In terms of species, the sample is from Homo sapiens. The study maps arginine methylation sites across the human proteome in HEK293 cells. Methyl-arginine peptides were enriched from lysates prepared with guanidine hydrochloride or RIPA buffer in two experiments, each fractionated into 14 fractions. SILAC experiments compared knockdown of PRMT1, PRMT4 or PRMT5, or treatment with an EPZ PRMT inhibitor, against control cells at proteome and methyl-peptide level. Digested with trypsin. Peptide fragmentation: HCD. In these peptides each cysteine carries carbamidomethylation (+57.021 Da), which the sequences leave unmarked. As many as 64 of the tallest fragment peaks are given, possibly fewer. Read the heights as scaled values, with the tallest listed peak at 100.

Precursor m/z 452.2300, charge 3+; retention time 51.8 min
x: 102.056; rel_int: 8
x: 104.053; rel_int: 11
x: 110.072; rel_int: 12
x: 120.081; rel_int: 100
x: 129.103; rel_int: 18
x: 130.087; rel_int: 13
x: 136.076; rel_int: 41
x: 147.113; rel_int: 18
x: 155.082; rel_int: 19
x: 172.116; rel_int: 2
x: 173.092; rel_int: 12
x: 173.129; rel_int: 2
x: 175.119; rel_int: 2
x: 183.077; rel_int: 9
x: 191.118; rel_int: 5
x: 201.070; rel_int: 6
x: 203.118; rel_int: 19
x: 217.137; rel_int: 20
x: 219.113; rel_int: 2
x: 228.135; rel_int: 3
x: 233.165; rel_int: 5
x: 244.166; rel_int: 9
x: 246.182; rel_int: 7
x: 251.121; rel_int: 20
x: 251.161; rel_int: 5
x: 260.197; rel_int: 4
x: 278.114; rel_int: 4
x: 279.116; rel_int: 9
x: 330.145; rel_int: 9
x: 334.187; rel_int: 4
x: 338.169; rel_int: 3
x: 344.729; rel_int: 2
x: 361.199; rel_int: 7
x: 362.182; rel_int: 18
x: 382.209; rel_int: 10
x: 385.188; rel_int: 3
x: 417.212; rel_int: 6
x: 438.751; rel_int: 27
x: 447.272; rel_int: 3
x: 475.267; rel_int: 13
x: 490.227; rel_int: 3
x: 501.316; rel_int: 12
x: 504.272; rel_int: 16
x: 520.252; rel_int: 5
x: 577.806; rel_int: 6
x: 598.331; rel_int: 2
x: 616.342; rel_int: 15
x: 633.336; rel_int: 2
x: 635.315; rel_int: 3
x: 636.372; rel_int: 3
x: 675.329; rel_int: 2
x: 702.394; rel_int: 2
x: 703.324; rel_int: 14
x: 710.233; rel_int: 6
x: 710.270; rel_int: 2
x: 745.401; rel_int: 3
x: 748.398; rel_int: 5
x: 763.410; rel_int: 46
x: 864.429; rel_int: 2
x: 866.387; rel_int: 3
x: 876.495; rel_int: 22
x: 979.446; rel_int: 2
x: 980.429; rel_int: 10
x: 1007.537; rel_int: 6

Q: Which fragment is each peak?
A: 147.113 = y1 +K, 244.166 = y2 +P, 501.316 = y4 +RT, 251.161 = y4++, 616.342 = y5 +D, 763.410 = y6 +F, 382.209 = y6++, 876.495 = y7 +L, 438.751 = y7++, 1007.537 = y8 +M, 504.272 = y8++, 577.806 = y9++ +F, 129.103 = y1-H2O, 130.087 = y1-NH3, 598.331 = y5-H2O, 745.401 = y6-H2O, 183.077 = b2-H2O, 330.145 = b3-H2O, 102.056 = a1, 173.092 = a2, 191.118 = int AF-CO, 219.113 = int AF, 251.121 = int FM-CO, 279.116 = int FM, 520.252 = int FDRT, 104.053 = imm(M), 120.081 = imm(F)

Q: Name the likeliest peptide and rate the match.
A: EAFMLFDRTPK (0.90)

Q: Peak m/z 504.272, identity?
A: It is y8++ at m/z 504.272: the last 8 residues (MLFDRTPK), charge 2+.

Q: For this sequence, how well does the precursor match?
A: Error -5.1 ppm vs. calculated m/z 452.2323.

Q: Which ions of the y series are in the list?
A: y1, y2, y4, y5, y6, y7, y8 and y9.